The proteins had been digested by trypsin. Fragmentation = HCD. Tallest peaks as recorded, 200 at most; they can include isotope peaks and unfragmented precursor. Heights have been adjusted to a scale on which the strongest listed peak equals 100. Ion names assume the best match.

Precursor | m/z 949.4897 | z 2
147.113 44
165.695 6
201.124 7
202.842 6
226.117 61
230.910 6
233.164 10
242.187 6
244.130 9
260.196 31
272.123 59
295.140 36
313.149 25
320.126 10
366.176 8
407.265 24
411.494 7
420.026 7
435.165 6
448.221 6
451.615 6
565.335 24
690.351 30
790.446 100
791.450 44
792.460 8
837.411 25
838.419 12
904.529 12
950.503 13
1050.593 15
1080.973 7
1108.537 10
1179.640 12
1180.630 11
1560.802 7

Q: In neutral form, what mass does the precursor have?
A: The neutral mass is 1896.965 Da, from (m/z − 1.00728) × 2.

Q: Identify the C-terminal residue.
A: Lysine (K)

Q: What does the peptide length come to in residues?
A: Peptide length = 16 residues.

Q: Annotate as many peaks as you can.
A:
147.113	y1
226.117	int PQ
242.187	y2-H2O
244.130	a2
260.196	y2
272.123	b2
295.140	int PQS-H2O
313.149	int PQS
320.126	int FGD
407.265	y3
448.221	int FGDK
565.335	y5
790.446	y7
791.450	y7 iso1
792.460	y7 iso2
1050.593	y9
1108.537	b9
1179.640	y10

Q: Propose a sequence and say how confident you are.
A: (carb)-DLFGDKEFLPQSAFLK
Estimated probability: 99%
Also possible: none in contention